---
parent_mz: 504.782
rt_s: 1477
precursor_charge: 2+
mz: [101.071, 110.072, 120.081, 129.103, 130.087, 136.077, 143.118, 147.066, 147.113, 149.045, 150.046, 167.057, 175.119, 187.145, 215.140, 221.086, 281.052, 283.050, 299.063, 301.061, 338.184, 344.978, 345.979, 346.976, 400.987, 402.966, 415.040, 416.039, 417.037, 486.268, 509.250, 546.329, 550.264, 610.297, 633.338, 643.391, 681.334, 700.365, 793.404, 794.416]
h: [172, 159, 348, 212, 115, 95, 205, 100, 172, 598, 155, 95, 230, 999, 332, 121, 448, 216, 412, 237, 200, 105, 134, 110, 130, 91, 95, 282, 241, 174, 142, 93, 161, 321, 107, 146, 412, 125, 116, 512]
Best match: TIIATGGYGR
Estimated confidence: 0.90
Modifications: none; Share of listed intensity explained: 33%; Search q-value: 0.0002; Source protein: Succinate dehydrogenase [ubiquinone] flavoprotein subunit, mitochondrial (SDH1, Q00711); Protein positions: 243-252; Organism: Saccharomyces cerevisiae; Neutral mass: 1007.549 Da
Assigned peaks: y1 at 175.12 | y5 at 509.25 | y6 at 610.30 | y7 at 681.33 | y8 at 794.42 | b2 at 215.14 | a2 at 187.15 | immonium Y at 136.08

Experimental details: Species: Saccharomyces cerevisiae. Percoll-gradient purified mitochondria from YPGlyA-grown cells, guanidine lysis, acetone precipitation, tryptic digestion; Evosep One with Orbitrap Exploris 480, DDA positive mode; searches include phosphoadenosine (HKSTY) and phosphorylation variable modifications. Proteolysis was carried out with trypsin. Which fragmentation method? HCD.